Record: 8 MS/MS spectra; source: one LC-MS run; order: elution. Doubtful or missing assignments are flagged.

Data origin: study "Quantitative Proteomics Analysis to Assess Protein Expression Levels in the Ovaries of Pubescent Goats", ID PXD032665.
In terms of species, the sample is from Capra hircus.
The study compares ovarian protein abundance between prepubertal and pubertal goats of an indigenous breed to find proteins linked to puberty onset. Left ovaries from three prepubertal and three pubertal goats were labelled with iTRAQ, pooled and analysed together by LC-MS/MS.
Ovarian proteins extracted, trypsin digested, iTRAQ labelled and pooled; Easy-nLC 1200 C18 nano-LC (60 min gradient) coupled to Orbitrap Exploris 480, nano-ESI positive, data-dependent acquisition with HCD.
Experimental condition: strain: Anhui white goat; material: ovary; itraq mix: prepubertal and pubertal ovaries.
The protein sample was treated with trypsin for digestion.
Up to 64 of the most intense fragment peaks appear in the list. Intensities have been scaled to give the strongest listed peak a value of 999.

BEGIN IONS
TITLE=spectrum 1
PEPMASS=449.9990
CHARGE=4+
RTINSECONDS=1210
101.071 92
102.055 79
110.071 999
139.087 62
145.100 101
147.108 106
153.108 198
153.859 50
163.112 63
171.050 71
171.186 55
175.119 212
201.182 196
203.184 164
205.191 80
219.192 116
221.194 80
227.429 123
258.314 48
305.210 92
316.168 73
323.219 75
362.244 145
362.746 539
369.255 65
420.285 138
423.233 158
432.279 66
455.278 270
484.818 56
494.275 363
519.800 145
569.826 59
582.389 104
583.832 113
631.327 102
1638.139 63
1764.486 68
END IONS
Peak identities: y(1)+ (175.12), y(3)+ (423.23), y(4)+ (494.28), y(5)+ (631.33), y(5)++ (316.17), b(1)++ (369.26), b(3)++ (455.28), b(4)++ (519.80), b(5)++ (583.83), imm(Q) (101.07), imm(E) (102.06), imm(H) (110.07), whole tag (305.21)
Top hit: (+304.21)-K(+304.21)GN(+0.98)EQHAFTR
Conf.: 0.95
Chemical formula: C64[13C]14H125N23[15N]2O23
Calculated monoisotopic mass: 1795.9791 Da
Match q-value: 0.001
Measured neutral mass: 1795.967 Da

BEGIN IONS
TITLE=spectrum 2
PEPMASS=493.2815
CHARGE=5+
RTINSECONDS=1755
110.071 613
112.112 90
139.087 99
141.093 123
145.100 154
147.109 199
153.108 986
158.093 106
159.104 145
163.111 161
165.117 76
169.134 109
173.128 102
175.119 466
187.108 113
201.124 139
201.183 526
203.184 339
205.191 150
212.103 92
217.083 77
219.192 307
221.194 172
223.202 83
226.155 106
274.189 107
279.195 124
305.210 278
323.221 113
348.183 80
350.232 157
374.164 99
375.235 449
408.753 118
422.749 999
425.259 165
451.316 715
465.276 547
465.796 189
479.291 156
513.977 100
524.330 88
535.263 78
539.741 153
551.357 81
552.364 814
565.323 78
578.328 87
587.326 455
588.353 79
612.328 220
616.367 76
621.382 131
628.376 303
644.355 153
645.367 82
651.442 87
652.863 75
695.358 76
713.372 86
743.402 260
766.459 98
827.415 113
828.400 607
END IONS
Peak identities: y(1)+ (175.12), y(2)+ (274.19), y(3)+ (375.24), y(6)+ (628.38), y(7)+ (743.40), y(8)++ (588.35), y(9)++ (645.37), y(13)+++ (578.33), b(5)++ (422.75), b(6)++ (479.29), b(8)++ (587.33), b(9)++ (644.36), y(1)-NH3+ (158.09), b(3)-NH3+ (616.37), whole tag (305.21)
Top hit: (+304.21)-TARPNITDNK(+304.21)DGT(-18.01)ITVR
Conf.: 0.80
Other possibilities: none of these 0.20
Measured neutral mass: 2461.371 Da

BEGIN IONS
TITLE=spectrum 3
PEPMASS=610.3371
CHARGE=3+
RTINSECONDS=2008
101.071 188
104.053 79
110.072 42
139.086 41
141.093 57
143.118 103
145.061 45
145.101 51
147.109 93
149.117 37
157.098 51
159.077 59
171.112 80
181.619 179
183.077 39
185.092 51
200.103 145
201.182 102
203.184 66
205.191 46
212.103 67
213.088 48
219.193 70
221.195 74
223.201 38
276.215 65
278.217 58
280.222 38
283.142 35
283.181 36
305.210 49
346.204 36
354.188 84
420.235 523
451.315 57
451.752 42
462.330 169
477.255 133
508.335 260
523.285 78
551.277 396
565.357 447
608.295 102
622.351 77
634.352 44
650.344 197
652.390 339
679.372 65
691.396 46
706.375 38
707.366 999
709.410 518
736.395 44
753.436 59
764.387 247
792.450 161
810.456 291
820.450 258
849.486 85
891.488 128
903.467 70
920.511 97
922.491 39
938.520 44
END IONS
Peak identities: nothing assigned
Top hit: unknown
Measured neutral mass: 1827.989 Da

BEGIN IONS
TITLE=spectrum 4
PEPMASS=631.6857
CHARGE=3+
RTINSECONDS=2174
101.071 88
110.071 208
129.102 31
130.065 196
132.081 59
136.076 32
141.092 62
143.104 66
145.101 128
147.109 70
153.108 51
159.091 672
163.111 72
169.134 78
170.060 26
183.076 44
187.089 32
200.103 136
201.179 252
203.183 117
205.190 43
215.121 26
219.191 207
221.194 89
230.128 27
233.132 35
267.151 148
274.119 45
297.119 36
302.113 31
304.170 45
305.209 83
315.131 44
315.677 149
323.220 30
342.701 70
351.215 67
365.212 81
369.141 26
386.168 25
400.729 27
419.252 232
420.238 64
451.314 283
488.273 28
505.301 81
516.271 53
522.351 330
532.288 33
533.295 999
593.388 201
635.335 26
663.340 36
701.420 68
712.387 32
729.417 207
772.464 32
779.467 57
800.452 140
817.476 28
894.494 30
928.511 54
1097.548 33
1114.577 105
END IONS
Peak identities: y(1)+ (451.31), y(2)+ (522.35), y(3)+ (593.39), y(4)+ (779.47), y(5)+ (894.49), b(1)+ (419.25), b(2)+ (533.30), b(4)+ (729.42), b(5)+ (800.45), b(6)+ (928.51), b(8)+ (1114.58), b(2)-NH3+ (516.27), b(4)-NH3+ (712.39), b(8)-NH3+ (1097.55), a(2)+ (505.30), a(4)+ (701.42), internal-AQ (200.10), internal-DW-CO (274.12), internal-DW (302.11), imm(Q) (101.07), imm(W) (159.09), whole tag (305.21)
Top hit: (+304.21)-NNPVAQADWAAK(+304.21)
Conf.: 0.99
Chemical formula: C70[13C]14H133N23[15N]2O24
Calculated monoisotopic mass: 1892.0366 Da
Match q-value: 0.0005
Measured neutral mass: 1892.035 Da
Peptide ends: one end was not made by the enzyme

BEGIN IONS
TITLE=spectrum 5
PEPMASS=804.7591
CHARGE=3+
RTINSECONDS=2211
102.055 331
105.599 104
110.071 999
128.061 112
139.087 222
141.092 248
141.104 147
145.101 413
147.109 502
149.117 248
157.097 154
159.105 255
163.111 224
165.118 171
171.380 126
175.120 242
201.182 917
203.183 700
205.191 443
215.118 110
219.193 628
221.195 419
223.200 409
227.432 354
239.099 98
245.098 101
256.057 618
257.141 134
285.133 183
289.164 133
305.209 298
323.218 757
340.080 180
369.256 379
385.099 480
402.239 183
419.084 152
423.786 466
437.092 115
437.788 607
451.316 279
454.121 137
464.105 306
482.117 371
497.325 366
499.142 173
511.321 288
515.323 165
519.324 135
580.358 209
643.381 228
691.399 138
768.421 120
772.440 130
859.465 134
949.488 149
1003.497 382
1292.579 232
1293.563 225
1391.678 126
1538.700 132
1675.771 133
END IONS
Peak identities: y(1)+ (175.12), y(3)+ (289.16), y(4)+ (402.24), y(5)+ (515.32), y(6)+ (643.38), y(7)+ (772.44), y(9)+ (1003.50), y(11)+ (1292.58), y(13)+ (1538.70), y(14)+ (1675.77), b(1)++ (369.26), b(2)++ (437.79), b(3)++ (511.32), b(10)++ (949.49), y(2)-NH3+ (215.12), imm(E) (102.06), imm(H) (110.07), whole tag (305.21)
Top hit: (+304.21)-K(+304.21)HFVC(+57.02)EGC(+71.04)EQLLGGR
Conf.: 0.70
Other possibilities: none of these 0.30
Measured neutral mass: 2411.255 Da

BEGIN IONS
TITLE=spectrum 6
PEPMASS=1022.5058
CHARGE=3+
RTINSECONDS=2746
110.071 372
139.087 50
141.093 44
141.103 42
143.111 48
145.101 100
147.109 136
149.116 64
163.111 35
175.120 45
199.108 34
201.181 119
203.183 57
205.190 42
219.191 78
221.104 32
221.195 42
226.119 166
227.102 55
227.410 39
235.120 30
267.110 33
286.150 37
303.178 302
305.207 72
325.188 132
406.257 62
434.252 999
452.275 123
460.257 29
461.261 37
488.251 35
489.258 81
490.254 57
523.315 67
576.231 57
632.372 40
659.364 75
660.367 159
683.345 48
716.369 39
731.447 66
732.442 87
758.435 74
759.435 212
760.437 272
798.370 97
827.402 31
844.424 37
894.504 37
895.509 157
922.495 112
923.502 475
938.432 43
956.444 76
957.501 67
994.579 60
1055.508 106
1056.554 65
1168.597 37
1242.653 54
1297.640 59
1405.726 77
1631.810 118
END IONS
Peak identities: y(1)+ (175.12), y(2)+ (303.18), y(6)+ (716.37), y(7)+ (844.42), y(8)+ (957.50), y(11)+ (1242.65), y(12)+ (1405.73), y(14)+ (1631.81), b(1)+ (452.28), b(2)+ (523.32), b(3)+ (683.35), b(4)+ (798.37), b(6)+ (956.44), b(7)+ (1055.51), b(8)+ (1168.60), b(9)+ (1297.64), y(2)-NH3+ (286.15), y(7)-NH3+ (827.40), b(6)-H2O+ (938.43), internal-PEYGE (576.23), imm(H) (110.07)
Top hit: (+304.21)-FAC(+57.02)N(+0.98)GTVIEHPEYGEVIQLQGDQR
Conf.: 0.99
Chemical formula: C126[13C]7H205N36[15N]O44S
Calculated monoisotopic mass: 3064.4867 Da
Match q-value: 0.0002
Measured neutral mass: 3064.496 Da

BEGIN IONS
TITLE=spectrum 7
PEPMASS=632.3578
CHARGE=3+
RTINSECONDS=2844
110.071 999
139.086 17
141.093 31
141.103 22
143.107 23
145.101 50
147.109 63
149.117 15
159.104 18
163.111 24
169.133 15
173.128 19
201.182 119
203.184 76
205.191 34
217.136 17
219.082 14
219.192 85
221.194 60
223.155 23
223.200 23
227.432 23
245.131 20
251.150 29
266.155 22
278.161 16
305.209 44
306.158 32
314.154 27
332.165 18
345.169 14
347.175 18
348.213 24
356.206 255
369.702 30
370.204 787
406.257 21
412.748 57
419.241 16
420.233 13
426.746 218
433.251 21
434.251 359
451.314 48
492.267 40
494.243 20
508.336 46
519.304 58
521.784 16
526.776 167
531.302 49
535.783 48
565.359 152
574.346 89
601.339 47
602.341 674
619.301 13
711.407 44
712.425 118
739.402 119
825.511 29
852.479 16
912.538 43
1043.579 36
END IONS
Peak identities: y(1)+ (451.31), y(2)+ (508.34), y(3)+ (565.36), y(4)+ (712.43), y(5)+ (825.51), y(6)+ (912.54), y(7)+ (1043.58), b(1)+ (434.25), b(2)+ (531.30), b(3)+ (602.34), b(4)+ (739.40), b(4)++ (370.20), b(5)+ (852.48), b(5)++ (426.75), b(6)++ (492.27), b(7)++ (535.78), b(7)-H2O++ (526.78), a(1)+ (406.26), a(3)+ (574.35), a(4)+ (711.41), internal-LM-CO (217.14), internal-HL-CO (223.16), internal-LM (245.13), internal-HL (251.15), imm(H) (110.07), whole tag (305.21)
Top hit: (+304.21)-EPAHLMSLFGGK(+304.21)
Conf.: 0.99
Chemical formula: C72[13C]14H139N21[15N]2O22S
Calculated monoisotopic mass: 1894.0596 Da
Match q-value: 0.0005
Measured neutral mass: 1894.052 Da

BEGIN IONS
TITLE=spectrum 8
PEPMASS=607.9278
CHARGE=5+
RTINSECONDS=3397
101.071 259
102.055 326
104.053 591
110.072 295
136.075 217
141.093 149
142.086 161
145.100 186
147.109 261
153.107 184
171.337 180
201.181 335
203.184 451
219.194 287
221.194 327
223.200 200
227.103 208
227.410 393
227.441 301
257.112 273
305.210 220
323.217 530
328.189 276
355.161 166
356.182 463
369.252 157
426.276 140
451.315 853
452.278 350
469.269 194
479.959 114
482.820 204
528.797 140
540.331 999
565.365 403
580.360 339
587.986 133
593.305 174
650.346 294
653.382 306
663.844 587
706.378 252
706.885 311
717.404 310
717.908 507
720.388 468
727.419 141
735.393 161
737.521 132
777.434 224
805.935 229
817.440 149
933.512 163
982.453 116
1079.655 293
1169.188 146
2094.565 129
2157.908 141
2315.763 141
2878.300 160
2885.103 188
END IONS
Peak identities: y(1)+ (451.32), y(2)+ (580.36), y(3)+ (727.42), b(1)+ (737.52), b(1)++ (369.25), b(2)++ (426.28), b(3)++ (482.82), b(4)+ (1079.66), b(4)++ (540.33), b(6)++ (653.38), b(7)++ (717.40), b(9)-H2O++ (817.44), internal-PEQ (355.16), imm(Q) (101.07), imm(E) (102.06), imm(M) (104.05), whole tag (305.21), b(7)++ iso1 (717.91)
Top hit: (+304.21)-K(+304.21)NLDPEQMSQVLDAMFEK(+304.21)
Conf.: 0.99
Chemical formula: C112[13C]21H219N32[15N]3O40S2
Calculated monoisotopic mass: 3034.6236 Da
Measured neutral mass: 3034.603 Da
Peptide ends: one end was not made by the enzyme